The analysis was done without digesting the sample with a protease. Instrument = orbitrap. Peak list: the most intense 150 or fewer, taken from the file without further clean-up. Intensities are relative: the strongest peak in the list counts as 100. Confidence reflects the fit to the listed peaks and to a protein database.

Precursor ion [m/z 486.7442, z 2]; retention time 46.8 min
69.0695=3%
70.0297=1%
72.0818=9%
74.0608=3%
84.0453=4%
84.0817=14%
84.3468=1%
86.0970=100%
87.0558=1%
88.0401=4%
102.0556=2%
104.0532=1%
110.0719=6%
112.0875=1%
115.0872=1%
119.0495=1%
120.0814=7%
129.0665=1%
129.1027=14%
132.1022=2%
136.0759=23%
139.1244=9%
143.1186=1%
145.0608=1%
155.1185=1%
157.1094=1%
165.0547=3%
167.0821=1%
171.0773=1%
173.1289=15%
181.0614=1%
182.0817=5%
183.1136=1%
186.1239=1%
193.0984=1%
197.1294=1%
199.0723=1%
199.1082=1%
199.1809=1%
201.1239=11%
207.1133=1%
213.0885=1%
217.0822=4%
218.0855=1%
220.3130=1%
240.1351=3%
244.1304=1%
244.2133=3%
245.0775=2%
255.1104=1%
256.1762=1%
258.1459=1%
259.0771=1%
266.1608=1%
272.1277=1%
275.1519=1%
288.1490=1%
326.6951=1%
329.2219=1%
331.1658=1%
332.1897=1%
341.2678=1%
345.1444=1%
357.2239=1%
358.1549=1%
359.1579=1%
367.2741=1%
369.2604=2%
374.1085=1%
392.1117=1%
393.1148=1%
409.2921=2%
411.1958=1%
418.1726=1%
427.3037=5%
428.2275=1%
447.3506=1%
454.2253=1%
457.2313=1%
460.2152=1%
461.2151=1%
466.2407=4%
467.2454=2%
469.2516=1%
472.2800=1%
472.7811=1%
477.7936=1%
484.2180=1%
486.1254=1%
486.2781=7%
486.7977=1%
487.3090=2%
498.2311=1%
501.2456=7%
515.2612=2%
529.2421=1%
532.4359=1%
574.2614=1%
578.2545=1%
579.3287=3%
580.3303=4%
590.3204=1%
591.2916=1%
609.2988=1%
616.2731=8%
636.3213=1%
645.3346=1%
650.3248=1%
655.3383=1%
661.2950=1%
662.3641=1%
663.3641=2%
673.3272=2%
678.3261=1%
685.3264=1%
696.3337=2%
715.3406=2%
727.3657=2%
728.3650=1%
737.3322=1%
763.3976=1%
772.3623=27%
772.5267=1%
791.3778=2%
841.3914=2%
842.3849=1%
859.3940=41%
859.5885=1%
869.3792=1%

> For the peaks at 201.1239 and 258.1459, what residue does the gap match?
The two peaks differ by 57.0220; this matches glycine (G), residue mass 57.0215.

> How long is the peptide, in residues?
Number of residues: 8.

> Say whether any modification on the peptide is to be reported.
No, there is none to report.

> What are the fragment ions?
182.0817 (y1); 345.1444 (y2); 501.2456 (y3); 616.2731 (y4); 715.3406 (y5); 772.3623 (y6); 859.3940 (y7); 201.1239 (b2); 258.1459 (b3); 484.2180 (y3-NH3); 841.3914 (y7-H2O); 183.1136 (b2-H2O); 240.1351 (b3-H2O); 454.2253 (b5-H2O); 173.1289 (a2); 145.0608 (SG internal); 244.1304 (SGV internal); 359.1579 (SGVD internal); 428.2275 (GVDR internal); 72.0818 (Imm-V); 86.0970 (Imm-L/I); 88.0401 (Imm-D); 112.0875 (Imm-R-NH3); 136.0759 (Imm-Y)

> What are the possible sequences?
ISGVDRYY (confidence 99%)

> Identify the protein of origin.
NADH dehydrogenase [ubiquinone] 1 alpha subcomplex subunit 1 (NDUFA1, O15239), residues 54 to 61.

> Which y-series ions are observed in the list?
y1, y2, y3, y4, y5, y6 and y7.

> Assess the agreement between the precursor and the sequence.
Since the calculated m/z is 486.7429, the error works out to +2.7 ppm.